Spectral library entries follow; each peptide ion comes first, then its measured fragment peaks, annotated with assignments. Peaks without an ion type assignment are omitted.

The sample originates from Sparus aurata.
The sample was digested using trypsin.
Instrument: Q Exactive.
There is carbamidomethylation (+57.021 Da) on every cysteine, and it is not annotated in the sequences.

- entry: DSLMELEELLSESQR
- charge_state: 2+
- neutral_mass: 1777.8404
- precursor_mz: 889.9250
"MZ","INTENSITY","assignment"
"173.128","9","internal SL-CO"
"175.118","29","y1"
"201.122","13","internal SL"
"203.065","16","b2"
"215.138","12","internal EL-CO"
"217.136","10","internal LM-CO"
"243.133","12","internal EL"
"245.129","10","internal LM"
"261.089","25","internal ME"
"298.138","66","b3-H2O"
"303.176","9","y2"
"316.148","57","b3"
"374.172","14","internal LME"
"390.207","40","y3"
"447.189","13","b4"
"519.250","25","y4"
"558.220","9","b5-H2O"
"576.230","18","b5"
"606.281","100","y5"
"719.364","66","y6"
"832.447","42","y7"
"947.394","10","b8"
"961.489","57","y8"
"1090.532","77","y9"
"1203.615","58","y10"
"1314.649","11","y11-H2O"
"1332.658","48","y11"
"1463.695","18","y12"
$$$$
How sure: 99%